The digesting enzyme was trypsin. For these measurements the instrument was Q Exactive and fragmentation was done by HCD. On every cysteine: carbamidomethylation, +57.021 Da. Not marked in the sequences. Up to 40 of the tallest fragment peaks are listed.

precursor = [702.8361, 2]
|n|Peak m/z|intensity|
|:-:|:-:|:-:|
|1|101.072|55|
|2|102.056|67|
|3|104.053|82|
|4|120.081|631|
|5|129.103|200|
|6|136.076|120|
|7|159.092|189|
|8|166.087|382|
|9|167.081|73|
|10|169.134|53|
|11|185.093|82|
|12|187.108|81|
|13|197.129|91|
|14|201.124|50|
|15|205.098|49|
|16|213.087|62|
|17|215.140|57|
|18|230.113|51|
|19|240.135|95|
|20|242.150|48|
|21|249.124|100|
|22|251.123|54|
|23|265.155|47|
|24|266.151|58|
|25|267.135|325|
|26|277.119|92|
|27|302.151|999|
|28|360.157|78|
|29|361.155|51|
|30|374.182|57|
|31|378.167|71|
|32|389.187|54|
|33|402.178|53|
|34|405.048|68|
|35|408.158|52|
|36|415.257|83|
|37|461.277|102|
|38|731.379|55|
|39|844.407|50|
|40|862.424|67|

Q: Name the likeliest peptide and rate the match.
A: EKMTQIMFETF (confident, 99%)

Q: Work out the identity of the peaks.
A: immonium Q (101.072) | a1 (102.056) | immonium M (104.053) | immonium F (120.081) | y1 (166.087) | b2-H2O (240.135) | y2-H2O (249.124) | y2 (267.135) | int. MTQ (361.155) | y3-H2O (378.167) | b3 (389.187) | int. MFE (408.158) | b6 (731.379) | b7-H2O (844.407) | b7 (862.424)

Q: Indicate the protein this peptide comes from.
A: Uncharacterized protein (NEMVEDRAFT_v1g188243, A7SCN8), residues 118 to 128 (other genes whose proteins hold it: 6).

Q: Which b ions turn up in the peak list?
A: b3, b6 and b7.

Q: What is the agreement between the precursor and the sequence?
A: The error is +7.9 ppm relative to the theoretical m/z of 702.8305.

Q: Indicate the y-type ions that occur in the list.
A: y1 and y2.